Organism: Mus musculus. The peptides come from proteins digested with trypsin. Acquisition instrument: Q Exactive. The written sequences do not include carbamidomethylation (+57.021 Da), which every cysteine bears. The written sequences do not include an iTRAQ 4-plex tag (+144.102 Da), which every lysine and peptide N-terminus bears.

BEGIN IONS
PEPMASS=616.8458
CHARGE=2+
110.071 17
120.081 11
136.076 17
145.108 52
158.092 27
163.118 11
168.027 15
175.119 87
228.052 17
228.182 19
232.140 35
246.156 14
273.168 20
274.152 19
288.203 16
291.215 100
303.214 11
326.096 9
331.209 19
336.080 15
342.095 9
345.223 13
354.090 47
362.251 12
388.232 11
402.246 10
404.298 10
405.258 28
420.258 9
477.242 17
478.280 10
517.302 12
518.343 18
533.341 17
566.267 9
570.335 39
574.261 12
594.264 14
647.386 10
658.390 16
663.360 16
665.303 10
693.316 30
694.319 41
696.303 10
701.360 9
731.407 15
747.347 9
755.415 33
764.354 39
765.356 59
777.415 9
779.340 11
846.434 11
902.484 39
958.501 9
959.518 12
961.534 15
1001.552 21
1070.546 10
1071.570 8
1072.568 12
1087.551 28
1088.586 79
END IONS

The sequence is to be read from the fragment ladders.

Precursor m/z 616.8458 at 2+ works out to 1231.677 Da neutral mass.

y ladder, starting at 19.018 for water plus a proton, read from the C-terminus:
y1 175.119: +156.101 = R
y(n) 402.246: +227.127 = possibly A + R, or L/I + N, or Q + V (order not shown)
y(n) 570.335: +168.089 = possibly A + P (order not shown)
y(n) 755.415: +185.080 = possibly A + N, or G + Q (order not shown)
Beyond the last y ion, up to the whole peptide (MH+): 477.27 = possibly F + W, after taking off the terminal +144.10 (order not shown)

For the b series, read from the N-terminus and start from a proton (1.007):
b1 232.140: +231.133 = S with the terminal +144.10
b2 331.209: +99.069 = V
b3 478.280: +147.071 = F
b5 663.360: +185.080 = possibly A + N, or G + Q (order not shown)
b(n) 902.484: +239.124 = a gap, left open
b(n) 1001.552: +99.068 = V
Step from the last b ion to MH+ less water: 213.12 = possibly G + R, or N + V (order not shown)

From b 902.484, y 402.246 and the neutral mass: 71.04 = A
From b 1001.552, y 175.119 and the neutral mass: 57.02 = G

Combined: SVF<gap 185.080><gap 168.089>AVGR. These steps give only the mass of each gap.

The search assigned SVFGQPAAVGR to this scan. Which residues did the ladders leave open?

Gap 185.080 -> GQ (185.080)
Gap 168.089 -> PA (168.090)
Whole peptide: calculated 1231.680 Da, measured 1231.677.

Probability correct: 0.99
Assigned peaks:
y(1): 175.119
y(4): 402.246
y(6): 570.335
y(8): 755.415
b(1): 232.140
b(2): 331.209
b(3): 478.280
b(5): 663.360
b(8): 902.484
b(9): 1001.552
y(1)-NH3: 158.092
a(2): 303.214
imm. F: 120.081
whole tag: 145.108